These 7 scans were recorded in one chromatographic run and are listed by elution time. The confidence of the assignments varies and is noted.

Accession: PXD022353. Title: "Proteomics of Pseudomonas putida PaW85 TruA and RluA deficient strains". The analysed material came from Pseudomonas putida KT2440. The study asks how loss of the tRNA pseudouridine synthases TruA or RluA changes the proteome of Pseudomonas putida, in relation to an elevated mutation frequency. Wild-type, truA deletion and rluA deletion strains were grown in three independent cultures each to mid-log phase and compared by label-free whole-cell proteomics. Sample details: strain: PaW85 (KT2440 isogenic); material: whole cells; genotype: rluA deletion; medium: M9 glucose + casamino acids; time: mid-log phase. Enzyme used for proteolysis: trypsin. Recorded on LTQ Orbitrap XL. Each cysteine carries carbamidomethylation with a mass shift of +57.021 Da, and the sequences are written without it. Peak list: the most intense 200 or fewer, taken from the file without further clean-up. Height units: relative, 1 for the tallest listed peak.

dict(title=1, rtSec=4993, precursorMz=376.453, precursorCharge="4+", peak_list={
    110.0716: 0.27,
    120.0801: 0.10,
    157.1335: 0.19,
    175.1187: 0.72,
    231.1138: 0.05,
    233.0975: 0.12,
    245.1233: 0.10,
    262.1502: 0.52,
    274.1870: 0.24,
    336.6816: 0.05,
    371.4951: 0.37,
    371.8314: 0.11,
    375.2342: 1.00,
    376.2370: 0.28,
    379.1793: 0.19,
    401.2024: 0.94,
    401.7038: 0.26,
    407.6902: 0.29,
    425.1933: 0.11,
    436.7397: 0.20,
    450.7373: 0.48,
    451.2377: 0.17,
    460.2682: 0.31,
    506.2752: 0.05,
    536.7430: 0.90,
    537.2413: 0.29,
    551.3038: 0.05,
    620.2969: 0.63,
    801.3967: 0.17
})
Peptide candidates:
#1 ALAHAHAEVPMLSR	0.90
Identified fragments: Imm-H at 110.0716, a2+ at 157.1335, y1+ at 175.1187, y2-NH3+ at 245.1233, y2+ at 262.1502, b7++ at 336.6816, b8++ at 401.2024, b8++ 13C at 401.7038, b9++ at 450.7373, b9++ 13C at 451.2377, y4+ at 506.2752, b8+ at 801.3967

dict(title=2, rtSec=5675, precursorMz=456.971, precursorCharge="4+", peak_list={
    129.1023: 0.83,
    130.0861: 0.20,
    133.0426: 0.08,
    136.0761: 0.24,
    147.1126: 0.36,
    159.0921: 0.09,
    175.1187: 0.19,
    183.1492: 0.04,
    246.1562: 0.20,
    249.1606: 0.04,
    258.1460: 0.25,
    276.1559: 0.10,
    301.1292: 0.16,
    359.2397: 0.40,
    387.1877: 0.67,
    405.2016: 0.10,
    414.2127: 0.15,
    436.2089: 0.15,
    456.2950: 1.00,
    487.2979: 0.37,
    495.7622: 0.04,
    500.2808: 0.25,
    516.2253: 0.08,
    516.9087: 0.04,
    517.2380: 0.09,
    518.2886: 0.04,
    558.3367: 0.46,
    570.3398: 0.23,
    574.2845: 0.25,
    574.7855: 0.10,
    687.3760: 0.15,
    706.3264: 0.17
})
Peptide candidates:
#1 IYHIDRGYECIEEK	0.99
Identified fragments: y1-H2O+ at 129.1023, y1-NH3+ at 130.0861, Imm-C(cam) at 133.0426, Imm-Y at 136.0761, y1+ at 147.1126, a2+ at 249.1606, y2-H2O+ at 258.1460, y2+ at 276.1559, int. YH at 301.1292, y3-H2O+ at 387.1877, y3+ at 405.2016, b3+ at 414.2127, y4-H2O+ at 500.2808, y12+++ at 516.9087, b12+++ at 517.2380, y4+ at 518.2886, b9++ at 574.2845, b9++ 13C at 574.7855, y11++ at 706.3264

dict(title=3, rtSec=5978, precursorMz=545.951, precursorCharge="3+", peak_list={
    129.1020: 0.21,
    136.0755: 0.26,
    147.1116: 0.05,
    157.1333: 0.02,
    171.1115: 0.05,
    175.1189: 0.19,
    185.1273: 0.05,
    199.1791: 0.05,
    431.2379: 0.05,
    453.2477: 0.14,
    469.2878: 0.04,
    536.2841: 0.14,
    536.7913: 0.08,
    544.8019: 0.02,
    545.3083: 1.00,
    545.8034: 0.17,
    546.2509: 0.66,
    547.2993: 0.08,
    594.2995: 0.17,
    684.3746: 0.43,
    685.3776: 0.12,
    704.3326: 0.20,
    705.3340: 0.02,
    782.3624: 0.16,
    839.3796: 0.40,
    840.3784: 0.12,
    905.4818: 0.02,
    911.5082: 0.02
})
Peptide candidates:
#1 RNVVTNIGGMYQQR	0.99
Identified fragments: Imm-Y at 136.0755, int. IG at 171.1115, y1+ at 175.1189, y3+ at 431.2379, b4+ at 469.2878, y4+ at 594.2995, b6+ at 684.3746, b6+ 13C at 685.3776, y6+ at 782.3624, y7+ at 839.3796, y7+ 13C at 840.3784, b9+ at 911.5082

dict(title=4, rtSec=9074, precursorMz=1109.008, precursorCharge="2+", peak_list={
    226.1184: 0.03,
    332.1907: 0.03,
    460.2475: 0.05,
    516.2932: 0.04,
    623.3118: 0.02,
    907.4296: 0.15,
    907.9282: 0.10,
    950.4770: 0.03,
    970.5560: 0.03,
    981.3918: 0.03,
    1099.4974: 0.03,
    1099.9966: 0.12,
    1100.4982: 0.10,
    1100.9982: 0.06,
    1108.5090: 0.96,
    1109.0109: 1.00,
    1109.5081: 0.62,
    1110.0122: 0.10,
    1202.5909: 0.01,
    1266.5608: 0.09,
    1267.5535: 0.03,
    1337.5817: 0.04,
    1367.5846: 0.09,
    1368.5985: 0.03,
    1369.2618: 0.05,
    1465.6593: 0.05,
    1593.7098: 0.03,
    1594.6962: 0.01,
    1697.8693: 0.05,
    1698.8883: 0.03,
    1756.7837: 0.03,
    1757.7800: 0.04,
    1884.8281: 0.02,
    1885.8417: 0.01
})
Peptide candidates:
#1 GVMDGSYRDWVAQQYGANKA as its M+1 isotope	0.90
Identified fragments: y3+ at 332.1907, y5+ at 460.2475, y6+ at 623.3118, y16++ at 907.4296, y16++ 13C at 907.9282, y9+ at 950.4770, b9+ at 981.3918, prec-H2O++ at 1099.4974, prec-NH3++ at 1099.9966, prec-NH3++ 13C at 1100.4982, prec-NH3++ 13C2 at 1100.9982, prec++ at 1108.5090, prec++ 13C at 1109.0109, prec++ 13C2 at 1109.5081, prec++ 13C3 at 1110.0122, b11+ at 1266.5608, b11+ 13C at 1267.5535, b12+ at 1337.5817, b13+ at 1465.6593, b14+ at 1593.7098, b15+ at 1756.7837, b15+ 13C at 1757.7800, b17+ at 1884.8281, b17+ 13C at 1885.8417

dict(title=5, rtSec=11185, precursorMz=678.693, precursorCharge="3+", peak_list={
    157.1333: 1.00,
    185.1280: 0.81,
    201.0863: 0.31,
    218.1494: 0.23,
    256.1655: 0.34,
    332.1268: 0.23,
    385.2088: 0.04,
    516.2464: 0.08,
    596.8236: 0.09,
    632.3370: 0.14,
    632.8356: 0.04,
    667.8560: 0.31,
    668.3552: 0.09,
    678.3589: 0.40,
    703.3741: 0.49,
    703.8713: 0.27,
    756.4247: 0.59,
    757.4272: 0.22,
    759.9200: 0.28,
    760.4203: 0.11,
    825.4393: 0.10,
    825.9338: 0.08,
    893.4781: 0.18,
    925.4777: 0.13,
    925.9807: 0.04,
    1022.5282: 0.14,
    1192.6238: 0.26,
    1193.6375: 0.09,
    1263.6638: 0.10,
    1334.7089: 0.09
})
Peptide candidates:
#1 ALAEMLAAAGLEHPAQLEAK	0.99
Identified fragments: a2+ at 157.1333, b2+ at 185.1280, int. AE at 201.0863, y2+ at 218.1494, b3+ at 256.1655, int. AEM at 332.1268, b4+ at 385.2088, b5+ at 516.2464, y11++ at 596.8236, y12++ at 632.3370, y12++ 13C at 632.8356, y13++ at 667.8560, y13++ 13C at 668.3552, y14++ at 703.3741, y14++ 13C at 703.8713, y7+ at 756.4247, y7+ 13C at 757.4272, y15++ at 759.9200, y15++ 13C at 760.4203, y16++ at 825.4393, y16++ 13C at 825.9338, y8+ at 893.4781, y18++ at 925.4777, y18++ 13C at 925.9807, y9+ at 1022.5282, y11+ at 1192.6238, y11+ 13C at 1193.6375, y12+ at 1263.6638, y13+ at 1334.7089

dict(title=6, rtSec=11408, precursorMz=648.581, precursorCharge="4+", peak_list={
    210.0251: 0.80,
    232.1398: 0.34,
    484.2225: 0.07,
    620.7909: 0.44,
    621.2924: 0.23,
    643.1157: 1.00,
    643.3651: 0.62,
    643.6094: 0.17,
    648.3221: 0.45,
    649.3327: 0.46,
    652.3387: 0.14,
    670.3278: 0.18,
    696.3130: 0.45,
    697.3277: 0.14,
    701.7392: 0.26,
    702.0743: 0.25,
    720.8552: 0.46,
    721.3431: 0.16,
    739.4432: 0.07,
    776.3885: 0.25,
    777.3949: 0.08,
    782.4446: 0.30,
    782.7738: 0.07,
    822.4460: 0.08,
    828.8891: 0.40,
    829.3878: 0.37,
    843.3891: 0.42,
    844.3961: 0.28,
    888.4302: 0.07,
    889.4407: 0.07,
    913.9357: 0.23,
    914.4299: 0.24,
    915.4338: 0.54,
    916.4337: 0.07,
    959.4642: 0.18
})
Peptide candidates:
#1 TPPLWGIGLSETVSGHSQFLHDGR	0.90
Identified fragments: y2+ at 232.1398, y4+ at 484.2225, y11++ at 620.7909, y11++ 13C at 621.2924, b6+ at 652.3387, y12++ at 670.3278, y13++ at 720.8552, b8+ at 822.4460, y15++ at 828.8891, y15++ 13C at 829.3878, y17++ at 913.9357, y17++ 13C at 914.4299, y8+ at 959.4642

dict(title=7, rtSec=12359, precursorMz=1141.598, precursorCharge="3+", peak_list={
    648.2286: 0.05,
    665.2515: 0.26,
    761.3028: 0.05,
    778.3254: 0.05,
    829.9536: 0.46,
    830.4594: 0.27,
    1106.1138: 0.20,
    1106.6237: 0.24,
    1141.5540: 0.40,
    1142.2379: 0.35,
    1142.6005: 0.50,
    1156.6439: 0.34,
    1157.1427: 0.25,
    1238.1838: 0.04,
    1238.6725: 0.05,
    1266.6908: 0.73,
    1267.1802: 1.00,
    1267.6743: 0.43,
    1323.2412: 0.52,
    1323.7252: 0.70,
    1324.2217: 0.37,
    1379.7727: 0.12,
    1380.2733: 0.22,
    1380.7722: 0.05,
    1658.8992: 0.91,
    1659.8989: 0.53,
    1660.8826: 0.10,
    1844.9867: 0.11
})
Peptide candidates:
#1 DSQGNYIIGYTGPVISVPAGGKVETSALLYAGPK	0.60
#2 another sequence or form	0.40
Identified fragments: b6-NH3+ at 648.2286, b6+ at 665.2515, b7-NH3+ at 761.3028, b7+ at 778.3254, y17++ at 829.9536, y17++ 13C at 830.4594, y23++ at 1106.1138, y23++ 13C at 1106.6237, y24++ at 1156.6439, y24++ 13C at 1157.1427, y25++ at 1238.1838, y26++ at 1266.6908, y27++ at 1323.2412, y28++ at 1379.7727, y28++ 13C at 1380.2733, y28++ 13C2 at 1380.7722, y17+ at 1658.8992, y17+ 13C at 1659.8989, y19+ at 1844.9867